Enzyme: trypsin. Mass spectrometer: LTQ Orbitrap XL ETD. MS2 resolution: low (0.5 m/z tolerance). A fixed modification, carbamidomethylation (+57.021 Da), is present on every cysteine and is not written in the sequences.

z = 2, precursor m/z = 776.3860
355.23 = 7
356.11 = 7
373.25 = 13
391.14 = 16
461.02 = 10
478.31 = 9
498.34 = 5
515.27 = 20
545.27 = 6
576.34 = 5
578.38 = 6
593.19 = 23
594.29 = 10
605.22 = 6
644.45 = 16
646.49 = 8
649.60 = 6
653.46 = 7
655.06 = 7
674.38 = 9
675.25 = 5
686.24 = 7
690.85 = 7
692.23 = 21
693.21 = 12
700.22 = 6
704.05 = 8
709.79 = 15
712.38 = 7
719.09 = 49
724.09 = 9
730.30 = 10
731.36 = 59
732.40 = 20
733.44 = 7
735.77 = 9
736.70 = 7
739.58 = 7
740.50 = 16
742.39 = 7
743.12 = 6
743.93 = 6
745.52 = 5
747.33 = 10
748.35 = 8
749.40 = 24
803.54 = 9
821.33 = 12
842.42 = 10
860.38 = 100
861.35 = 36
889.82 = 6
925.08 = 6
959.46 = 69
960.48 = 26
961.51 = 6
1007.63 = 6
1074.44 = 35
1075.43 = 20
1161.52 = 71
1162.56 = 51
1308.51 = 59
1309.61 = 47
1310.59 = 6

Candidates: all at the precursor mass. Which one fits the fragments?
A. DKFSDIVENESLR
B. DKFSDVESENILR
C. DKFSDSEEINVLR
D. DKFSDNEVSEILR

B, namely DKFSDVESENILR. Matched b and y ion counts: 10 for A, 16 for B, 10 for C and 10 for D.

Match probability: 99%
Interpreted peaks:
  860.38 y7
  1161.52 y10
  959.46 y8
  731.36 y6
  1308.51 y11
  1162.56 y10 13C
  719.09 y12(2+)
  1309.61 y11 13C
  861.35 y7 13C
  1074.44 y9
  960.48 y8 13C
  593.19 b5
  692.23 b6
  515.27 y4
  732.40 y6 13C
  1075.43 y9 13C
  391.14 b3
  644.45 y5
  709.79 y12-H2O(2+)
  373.25 b3-H2O
  693.21 b6 13C
  821.33 b7
  594.29 b5 13C
  842.42 y7-H2O
  461.02 b4-NH3
  478.31 b4
  498.34 y4-NH3